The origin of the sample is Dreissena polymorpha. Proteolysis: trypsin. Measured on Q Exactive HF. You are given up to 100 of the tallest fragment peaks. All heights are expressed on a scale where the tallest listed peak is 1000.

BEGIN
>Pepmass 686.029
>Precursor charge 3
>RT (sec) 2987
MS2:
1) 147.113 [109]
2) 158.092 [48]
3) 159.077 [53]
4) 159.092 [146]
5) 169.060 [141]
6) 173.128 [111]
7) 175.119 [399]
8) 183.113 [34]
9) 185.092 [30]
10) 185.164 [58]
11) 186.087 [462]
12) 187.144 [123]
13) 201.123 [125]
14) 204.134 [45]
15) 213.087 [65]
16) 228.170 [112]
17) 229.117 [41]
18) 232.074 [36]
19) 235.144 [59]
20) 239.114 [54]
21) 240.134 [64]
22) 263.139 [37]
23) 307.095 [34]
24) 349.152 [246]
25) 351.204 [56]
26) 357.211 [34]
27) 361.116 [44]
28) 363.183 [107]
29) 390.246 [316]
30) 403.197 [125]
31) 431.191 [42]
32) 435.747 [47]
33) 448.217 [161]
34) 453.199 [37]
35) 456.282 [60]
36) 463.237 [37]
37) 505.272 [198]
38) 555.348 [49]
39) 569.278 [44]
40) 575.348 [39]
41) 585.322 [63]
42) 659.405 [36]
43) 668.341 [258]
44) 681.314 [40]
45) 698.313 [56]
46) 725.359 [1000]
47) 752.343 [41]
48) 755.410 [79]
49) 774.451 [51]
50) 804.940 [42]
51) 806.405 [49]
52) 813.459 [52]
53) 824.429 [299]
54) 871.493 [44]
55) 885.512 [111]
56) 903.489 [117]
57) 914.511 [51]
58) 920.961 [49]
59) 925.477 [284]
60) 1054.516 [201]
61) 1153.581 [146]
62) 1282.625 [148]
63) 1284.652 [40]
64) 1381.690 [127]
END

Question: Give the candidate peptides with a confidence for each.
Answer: ANYVVKVEVETVGYDSKR 99%

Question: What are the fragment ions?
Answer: 175.119 = y1; 390.246 = y3; 505.272 = y4; 668.341 = y5; 725.359 = y6; 363.183 = y6^2; 824.429 = y7; 925.477 = y8; 463.237 = y8^2; 1054.516 = y9; 1153.581 = y10; 1282.625 = y11; 1381.690 = y12; 755.410 = y13^2; 804.940 = y14^2; 186.087 = b2; 349.152 = b3; 448.217 = b4; 774.451 = b7; 903.489 = b8; 806.405 = y7-H2O; 169.060 = b2-NH3; 431.191 = b4-NH3; 158.092 = a2; 173.128 = int. TV-CO; 183.113 = int. TV-H2O; 201.123 = int. TV; 228.170 = int. VK; 229.117 = int. VE; 235.144 = int. YV-CO; 263.139 = int. YV; 357.211 = int. KVE; 456.282 = int. VKVE

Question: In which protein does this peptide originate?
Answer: Alpha-macroglobulin receptor-binding domain-containing protein (DPMN_187016, A0A9D4DN83), residues 286 to 303.

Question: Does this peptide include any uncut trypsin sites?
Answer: Yes: after K6 and K17 (2 in all).

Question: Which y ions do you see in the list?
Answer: y1, y3, y4, y5, y6, y7, y8, y9, y10, y11, y12, y13 and y14.